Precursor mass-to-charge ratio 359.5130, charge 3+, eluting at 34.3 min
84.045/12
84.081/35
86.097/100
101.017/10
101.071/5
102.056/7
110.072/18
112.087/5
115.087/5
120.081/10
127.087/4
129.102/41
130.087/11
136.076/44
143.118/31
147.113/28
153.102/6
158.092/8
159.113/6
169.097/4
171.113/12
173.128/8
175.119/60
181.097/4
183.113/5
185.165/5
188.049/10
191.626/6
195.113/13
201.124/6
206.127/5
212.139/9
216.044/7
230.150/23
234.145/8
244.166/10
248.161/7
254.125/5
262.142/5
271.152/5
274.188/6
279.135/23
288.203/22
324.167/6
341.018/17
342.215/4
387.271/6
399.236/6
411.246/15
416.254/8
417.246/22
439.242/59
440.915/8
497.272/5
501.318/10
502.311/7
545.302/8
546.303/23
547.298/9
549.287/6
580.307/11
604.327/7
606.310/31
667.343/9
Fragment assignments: 147.113 is y1 +K, 248.161 is y2 +T, 416.254 is y4 +PA, 324.167 is b3 +SVH, 129.102 is y1-H2O, 130.087 is y1-NH3, 230.150 is y2-H2O, 169.097 is b2-H2O, 159.113 is a2, 84.081 is imm(K-NH3), 110.072 is imm(H), 136.076 is imm(Y)
Peptide call: SVHYC(+71.04)PATK
Estimated probability: 0.98
Other contenders: none found
Mods: propionamide on C5
Elemental formula: C47H73N13O14S
Calculated monoisotopic mass: 1075.5121 Da
Explained intensity: 25%
Cleavages seen: 4 of 8
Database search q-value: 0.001
Species: Homo sapiens
Observed mass: 1075.517 Da
Order not fixed by the main ion series: S1-H3, Y4-C5, P6-A7

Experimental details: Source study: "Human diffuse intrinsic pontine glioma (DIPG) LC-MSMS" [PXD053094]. The analysed material came from Homo sapiens. Sample details: material: anti-Flag immunoprecipitate from whole-cell lysate; extract: Flag affinity pull-down, SDS-PAGE gel bands. The protein sample was treated with trypsin for digestion. Setup: Q Exactive HF, HCD.